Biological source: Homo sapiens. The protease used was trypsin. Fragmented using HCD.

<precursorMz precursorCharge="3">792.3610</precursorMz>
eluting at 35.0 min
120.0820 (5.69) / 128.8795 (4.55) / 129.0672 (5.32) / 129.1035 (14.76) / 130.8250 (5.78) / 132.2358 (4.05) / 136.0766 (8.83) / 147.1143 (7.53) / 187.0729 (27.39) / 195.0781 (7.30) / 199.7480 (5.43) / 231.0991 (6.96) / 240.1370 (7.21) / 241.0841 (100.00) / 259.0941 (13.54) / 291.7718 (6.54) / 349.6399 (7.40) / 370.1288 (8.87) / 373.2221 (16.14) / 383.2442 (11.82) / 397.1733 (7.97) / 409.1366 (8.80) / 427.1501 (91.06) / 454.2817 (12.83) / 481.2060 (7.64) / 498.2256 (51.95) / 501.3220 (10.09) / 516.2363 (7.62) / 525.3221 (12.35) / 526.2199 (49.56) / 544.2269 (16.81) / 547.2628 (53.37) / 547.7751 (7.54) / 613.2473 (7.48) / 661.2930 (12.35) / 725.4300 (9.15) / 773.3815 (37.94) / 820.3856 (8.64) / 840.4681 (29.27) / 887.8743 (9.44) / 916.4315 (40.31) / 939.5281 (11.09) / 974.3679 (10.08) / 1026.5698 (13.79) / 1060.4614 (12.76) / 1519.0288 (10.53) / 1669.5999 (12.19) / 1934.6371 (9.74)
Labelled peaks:
y1 +K	147.1143
y3 +HV	383.2442
y4 +A	454.2817
y5 +A	525.3221
y7 +SL	725.4300
y8 +D	840.4681
y9 +V	939.5281
y10 +S	1026.5698
y19^2	916.4315
b2 +EE	259.0941
b5 +EGV	544.2269
y1-H2O	129.1035
b2-H2O	241.0841
b3-H2O	370.1288
b4-H2O	427.1501
b5-H2O	526.2199
b6-H2O	613.2473
a2	231.0991
a5	516.2363
internal-EG	187.0729
Possible identities:
1. EEEGVSESEDGGGSSVDSLAAHVK (90%)
Modifications: none | Precursor mass error: +8.6 ppm | Backbone bonds with an ion: 10 of 23 | Source protein: Centrosome-associated protein ALMS1 (ALMS1, Q8TCU4) | Organism: Homo sapiens